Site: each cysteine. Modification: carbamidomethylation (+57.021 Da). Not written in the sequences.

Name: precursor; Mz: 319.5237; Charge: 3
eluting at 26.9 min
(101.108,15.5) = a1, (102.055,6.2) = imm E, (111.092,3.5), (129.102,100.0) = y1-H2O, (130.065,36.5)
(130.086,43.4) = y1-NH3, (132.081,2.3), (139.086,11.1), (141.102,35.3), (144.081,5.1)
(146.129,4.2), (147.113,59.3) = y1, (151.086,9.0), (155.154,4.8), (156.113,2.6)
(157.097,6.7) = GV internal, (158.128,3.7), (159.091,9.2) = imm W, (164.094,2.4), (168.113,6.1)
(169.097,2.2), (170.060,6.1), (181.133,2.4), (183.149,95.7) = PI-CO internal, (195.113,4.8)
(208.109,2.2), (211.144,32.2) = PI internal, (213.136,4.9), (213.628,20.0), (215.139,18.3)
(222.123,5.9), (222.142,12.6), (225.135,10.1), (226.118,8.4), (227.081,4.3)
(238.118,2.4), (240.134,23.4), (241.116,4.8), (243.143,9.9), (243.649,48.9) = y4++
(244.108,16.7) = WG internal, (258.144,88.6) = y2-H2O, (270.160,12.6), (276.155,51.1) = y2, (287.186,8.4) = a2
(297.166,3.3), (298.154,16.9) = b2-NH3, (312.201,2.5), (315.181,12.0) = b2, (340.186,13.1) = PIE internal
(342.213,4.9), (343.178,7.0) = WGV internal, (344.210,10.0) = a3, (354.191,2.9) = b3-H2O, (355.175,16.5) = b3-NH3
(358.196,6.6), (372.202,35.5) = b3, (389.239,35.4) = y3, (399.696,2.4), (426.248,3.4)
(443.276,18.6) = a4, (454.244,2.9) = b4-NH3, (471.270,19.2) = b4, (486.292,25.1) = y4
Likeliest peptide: KWGVPIEK
Estimated confidence: 99%
Next best: none
Formula: C46H73N11O11 | Theoretical neutral mass: 955.5491 Da | Precursor error: +0.2 ppm | Share of listed intensity explained: 72% | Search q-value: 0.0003 | Taxon: Homo sapiens | Order taken from the database: K1-W2

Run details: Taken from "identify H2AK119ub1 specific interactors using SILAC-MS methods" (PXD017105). The biological material was derived from Homo sapiens. Recorded for this sample: strain: HEK293T; material: nuclear extract pull-down; extract: mononucleosome pull-down, in-gel digest; bait: H2AK119ub1 mononucleosome and unmodified H2A mononucleosome mixed. The proteins were cleaved with trypsin. Fragmentation: HCD; instrument: Q Exactive.